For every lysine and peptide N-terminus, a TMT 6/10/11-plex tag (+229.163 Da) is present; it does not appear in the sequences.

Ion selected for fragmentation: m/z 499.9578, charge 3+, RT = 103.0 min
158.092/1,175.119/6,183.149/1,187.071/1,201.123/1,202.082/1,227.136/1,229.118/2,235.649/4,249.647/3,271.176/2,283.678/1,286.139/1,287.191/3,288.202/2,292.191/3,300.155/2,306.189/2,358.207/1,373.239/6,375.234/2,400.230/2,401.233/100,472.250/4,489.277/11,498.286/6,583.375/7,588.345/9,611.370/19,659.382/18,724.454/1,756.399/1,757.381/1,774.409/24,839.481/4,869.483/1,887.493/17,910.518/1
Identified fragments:
158.092: y1-NH3
175.119: y1
187.071: internal DA
201.123: internal SL
202.082: internal NS
229.118: internal LD
271.176: y2-NH3
286.139: internal DAV
287.191: b1
288.202: y2
300.155: internal LDA
358.207: y3-NH3
373.239: a2
375.234: y3
401.233: b2
472.250: y4-NH3
489.277: y4
498.286: b3
583.375: a4
588.345: y5
611.370: b4
659.382: y6
724.454: b5
756.399: y7-H2O
757.381: y7-NH3
774.409: y7
839.481: b6
869.483: y8-H2O
887.493: y8
910.518: b7
Peptide call: GNPLLDAVNSLR (firm, 99%)
Monoisotopic mass: 1496.8514 Da | Order not shown by the fragments: none

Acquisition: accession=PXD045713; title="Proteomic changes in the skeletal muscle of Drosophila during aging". Source organism: Drosophila melanogaster. Conditions of this sample: run type: fraction series; strain: w1118; material: thorax (skeletal muscle), male; mixed conditions: age 1 week and 8 weeks; fraction: 4. Digestion was done with trypsin. Instrument: Orbitrap Fusion, HCD.